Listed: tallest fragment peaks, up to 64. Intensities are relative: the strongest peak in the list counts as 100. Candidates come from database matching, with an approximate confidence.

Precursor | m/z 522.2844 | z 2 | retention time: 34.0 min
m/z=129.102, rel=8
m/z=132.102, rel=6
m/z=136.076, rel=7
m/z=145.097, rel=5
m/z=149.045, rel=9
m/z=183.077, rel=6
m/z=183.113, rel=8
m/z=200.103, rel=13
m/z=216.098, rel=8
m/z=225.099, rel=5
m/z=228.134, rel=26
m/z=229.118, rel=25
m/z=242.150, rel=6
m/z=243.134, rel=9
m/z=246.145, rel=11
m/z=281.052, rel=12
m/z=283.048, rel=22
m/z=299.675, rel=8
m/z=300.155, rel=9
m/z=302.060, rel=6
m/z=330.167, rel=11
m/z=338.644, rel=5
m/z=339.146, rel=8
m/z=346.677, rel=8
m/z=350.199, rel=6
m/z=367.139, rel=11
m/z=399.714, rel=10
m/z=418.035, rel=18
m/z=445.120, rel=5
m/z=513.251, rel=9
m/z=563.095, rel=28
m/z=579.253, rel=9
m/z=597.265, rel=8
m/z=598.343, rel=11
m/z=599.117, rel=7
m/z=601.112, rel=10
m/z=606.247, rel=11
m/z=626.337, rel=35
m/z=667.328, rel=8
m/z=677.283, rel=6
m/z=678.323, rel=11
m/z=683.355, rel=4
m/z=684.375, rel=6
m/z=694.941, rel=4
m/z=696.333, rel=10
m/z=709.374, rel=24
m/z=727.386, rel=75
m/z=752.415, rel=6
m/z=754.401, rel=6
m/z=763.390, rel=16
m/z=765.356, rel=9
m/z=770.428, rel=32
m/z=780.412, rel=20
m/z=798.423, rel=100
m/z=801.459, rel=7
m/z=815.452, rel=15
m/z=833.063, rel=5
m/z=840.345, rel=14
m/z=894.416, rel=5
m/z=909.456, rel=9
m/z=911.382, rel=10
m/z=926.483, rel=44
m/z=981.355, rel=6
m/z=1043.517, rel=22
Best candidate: NQRNITAQV
Est. probability: 99%
Modifications: none
Molecular formula: C42H74N16O15
Calculated monoisotopic mass: 1042.5520 Da
Mass error: +2.2 ppm
Share of listed intensity explained: 52%
Taxon: Homo sapiens
Neutral mass: 1042.554 Da
What each peak is:
m/z=129.102, rel=8, id=n/a
m/z=132.102, rel=6, id=n/a
m/z=136.076, rel=7, id=n/a
m/z=145.097, rel=5, id=n/a
m/z=149.045, rel=9, id=n/a
m/z=183.077, rel=6, id=n/a
m/z=183.113, rel=8, id=n/a
m/z=200.103, rel=13, id=int. AQ
m/z=216.098, rel=8, id=n/a
m/z=225.099, rel=5, id=b2-H2O
m/z=228.134, rel=26, id=y2-H2O
m/z=229.118, rel=25, id=y2-NH3
m/z=242.150, rel=6, id=n/a
m/z=243.134, rel=9, id=n/a
m/z=246.145, rel=11, id=y2
m/z=281.052, rel=12, id=n/a
m/z=283.048, rel=22, id=n/a
m/z=299.675, rel=8, id=n/a
m/z=300.155, rel=9, id=y3-NH3
m/z=302.060, rel=6, id=n/a
m/z=330.167, rel=11, id=n/a
m/z=338.644, rel=5, id=n/a
m/z=339.146, rel=8, id=n/a
m/z=346.677, rel=8, id=n/a
m/z=350.199, rel=6, id=n/a
m/z=367.139, rel=11, id=n/a
m/z=399.714, rel=10, id=b7²⁺
m/z=418.035, rel=18, id=n/a
m/z=445.120, rel=5, id=n/a
m/z=513.251, rel=9, id=b4
m/z=563.095, rel=28, id=n/a
m/z=579.253, rel=9, id=n/a
m/z=597.265, rel=8, id=n/a
m/z=598.343, rel=11, id=a5
m/z=599.117, rel=7, id=n/a
m/z=601.112, rel=10, id=n/a
m/z=606.247, rel=11, id=n/a
m/z=626.337, rel=35, id=b5
m/z=667.328, rel=8, id=n/a
m/z=677.283, rel=6, id=n/a
m/z=678.323, rel=11, id=n/a
m/z=683.355, rel=4, id=n/a
m/z=684.375, rel=6, id=n/a
m/z=694.941, rel=4, id=n/a
m/z=696.333, rel=10, id=n/a
m/z=709.374, rel=24, id=b6-H2O
m/z=727.386, rel=75, id=b6
m/z=752.415, rel=6, id=n/a
m/z=754.401, rel=6, id=n/a
m/z=763.390, rel=16, id=n/a
m/z=765.356, rel=9, id=n/a
m/z=770.428, rel=32, id=a7
m/z=780.412, rel=20, id=b7-H2O
m/z=798.423, rel=100, id=b7
m/z=801.459, rel=7, id=y7
m/z=815.452, rel=15, id=n/a
m/z=833.063, rel=5, id=n/a
m/z=840.345, rel=14, id=n/a
m/z=894.416, rel=5, id=n/a
m/z=909.456, rel=9, id=b8-NH3
m/z=911.382, rel=10, id=n/a
m/z=926.483, rel=44, id=b8
m/z=981.355, rel=6, id=n/a
m/z=1043.517, rel=22, id=n/a

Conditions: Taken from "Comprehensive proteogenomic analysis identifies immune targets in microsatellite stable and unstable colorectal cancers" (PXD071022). The sample was sourced from Homo sapiens. Sample conditions: material: primary tumor tissue (colon); clinical group: colorectal adenocarcinoma; extract: HLA class I peptides (W6/32 immunoprecipitation). The analysis was done without digesting the sample with a protease. Instrument for these spectra: Orbitrap Ascend.